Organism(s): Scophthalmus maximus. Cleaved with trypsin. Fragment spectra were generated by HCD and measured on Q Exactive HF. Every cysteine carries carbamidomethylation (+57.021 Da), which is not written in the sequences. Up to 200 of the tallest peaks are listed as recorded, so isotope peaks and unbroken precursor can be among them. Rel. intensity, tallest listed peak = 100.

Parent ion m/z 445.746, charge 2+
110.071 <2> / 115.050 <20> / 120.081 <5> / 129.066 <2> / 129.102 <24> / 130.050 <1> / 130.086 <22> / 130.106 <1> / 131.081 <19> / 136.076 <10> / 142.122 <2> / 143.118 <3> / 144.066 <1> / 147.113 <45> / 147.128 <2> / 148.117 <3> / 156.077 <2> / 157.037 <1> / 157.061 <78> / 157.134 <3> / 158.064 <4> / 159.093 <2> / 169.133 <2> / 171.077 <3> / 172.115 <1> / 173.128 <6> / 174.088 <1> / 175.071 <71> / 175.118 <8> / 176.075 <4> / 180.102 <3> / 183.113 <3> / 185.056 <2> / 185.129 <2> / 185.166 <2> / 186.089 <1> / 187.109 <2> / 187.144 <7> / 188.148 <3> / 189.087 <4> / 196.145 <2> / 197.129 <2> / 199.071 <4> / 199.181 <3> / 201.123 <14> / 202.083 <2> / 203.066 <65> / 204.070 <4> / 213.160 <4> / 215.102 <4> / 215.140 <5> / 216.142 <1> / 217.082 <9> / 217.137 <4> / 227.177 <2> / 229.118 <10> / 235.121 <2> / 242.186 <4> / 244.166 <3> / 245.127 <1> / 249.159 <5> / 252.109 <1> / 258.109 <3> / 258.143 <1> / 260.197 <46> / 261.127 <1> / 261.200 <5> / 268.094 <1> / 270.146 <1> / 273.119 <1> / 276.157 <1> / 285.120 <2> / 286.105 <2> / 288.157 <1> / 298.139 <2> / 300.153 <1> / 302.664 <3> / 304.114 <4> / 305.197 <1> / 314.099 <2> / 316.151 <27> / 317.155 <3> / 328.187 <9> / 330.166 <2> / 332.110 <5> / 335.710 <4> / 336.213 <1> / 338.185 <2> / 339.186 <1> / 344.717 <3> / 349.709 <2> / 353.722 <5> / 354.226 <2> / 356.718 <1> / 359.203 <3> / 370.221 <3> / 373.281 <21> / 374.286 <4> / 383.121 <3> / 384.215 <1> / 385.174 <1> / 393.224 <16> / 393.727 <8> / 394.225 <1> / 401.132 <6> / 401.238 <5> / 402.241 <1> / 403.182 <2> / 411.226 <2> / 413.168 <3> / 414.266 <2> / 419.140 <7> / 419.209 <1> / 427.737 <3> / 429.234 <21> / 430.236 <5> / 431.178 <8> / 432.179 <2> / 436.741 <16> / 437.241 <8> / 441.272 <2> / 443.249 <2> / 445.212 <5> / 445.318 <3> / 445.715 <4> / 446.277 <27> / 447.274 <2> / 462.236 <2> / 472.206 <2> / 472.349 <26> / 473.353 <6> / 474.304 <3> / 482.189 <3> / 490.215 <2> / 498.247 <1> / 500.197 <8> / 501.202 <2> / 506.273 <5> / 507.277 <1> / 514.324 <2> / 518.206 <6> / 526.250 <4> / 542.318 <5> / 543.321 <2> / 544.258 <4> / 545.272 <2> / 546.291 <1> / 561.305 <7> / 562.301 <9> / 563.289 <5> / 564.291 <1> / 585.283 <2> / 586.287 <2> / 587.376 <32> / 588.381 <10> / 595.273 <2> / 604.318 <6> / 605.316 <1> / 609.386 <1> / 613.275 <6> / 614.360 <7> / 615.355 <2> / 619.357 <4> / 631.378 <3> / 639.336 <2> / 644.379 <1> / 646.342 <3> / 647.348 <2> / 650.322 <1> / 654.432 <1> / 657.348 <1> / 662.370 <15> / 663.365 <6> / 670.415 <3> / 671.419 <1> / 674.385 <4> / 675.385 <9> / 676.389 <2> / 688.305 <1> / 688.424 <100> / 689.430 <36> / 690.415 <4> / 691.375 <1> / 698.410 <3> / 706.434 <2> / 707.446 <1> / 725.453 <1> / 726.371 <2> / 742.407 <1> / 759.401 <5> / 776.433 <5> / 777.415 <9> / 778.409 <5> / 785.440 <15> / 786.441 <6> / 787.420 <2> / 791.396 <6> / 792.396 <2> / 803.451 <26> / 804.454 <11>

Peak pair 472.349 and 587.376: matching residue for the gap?
The step is 115.027; aspartate (D) has residue mass 115.027 and matches it.

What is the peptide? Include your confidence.
SDTDVILK, probability 99%

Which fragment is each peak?
147.113 y1; 260.197 y2; 373.281 y3; 472.349 y4; 587.376 y5; 688.424 y6; 344.717 y6++; 803.451 y7; 203.066 b2; 304.114 b3; 419.140 b4; 518.206 b5; 129.102 y1-H2O; 130.086 y1-NH3; 242.186 y2-H2O; 670.415 y6-H2O; 335.710 y6-H2O++; 785.440 y7-H2O; 393.224 y7-H2O++; 185.056 b2-H2O; 286.105 b3-H2O; 401.132 b4-H2O; 500.197 b5-H2O; 726.371 b7-H2O; 175.071 a2; 490.215 a5; 436.741 precursor-H2O++; 185.166 int VI-CO; 187.109 int DV-CO; 189.087 int DT-CO; 199.071 int DT-H2O; 199.181 int IL-CO; 213.160 int VI; 215.102 int DV; 217.082 int DT; 227.177 int IL; 298.139 int TDV-H2O; 314.099 int DTD-H2O; 316.151 int TDV; 328.187 int DVI; 332.110 int DTD; 429.234 int TDVI; 431.178 int DTDV; 441.272 int DVIL; 130.106 y1-H2O iso1; 148.117 y1 iso1; 176.075 a2 iso1; 204.070 b2 iso1; 261.200 y2 iso1; 317.155 int TDV iso1; 336.213 y6-H2O++ iso1; 374.286 y3 iso1; 393.727 y7-H2O++ iso1; 394.225 y7-H2O++ iso2; 430.236 int TDVI iso1; 432.179 int DTDV iso1; 437.241 precursor-H2O++ iso1; 473.353 y4 iso1; 501.202 b5-H2O iso1; 588.381 y5 iso1; 671.419 y6-H2O iso1; 689.430 y6 iso1; 786.441 y7-H2O iso1; 804.454 y7 iso1
Likely co-fragmented peptide: NSAIFPSR [z=2] - 175.118 y1; 202.083 b2; 273.119 b3; 359.203 y3; 506.273 y4; 619.357 y5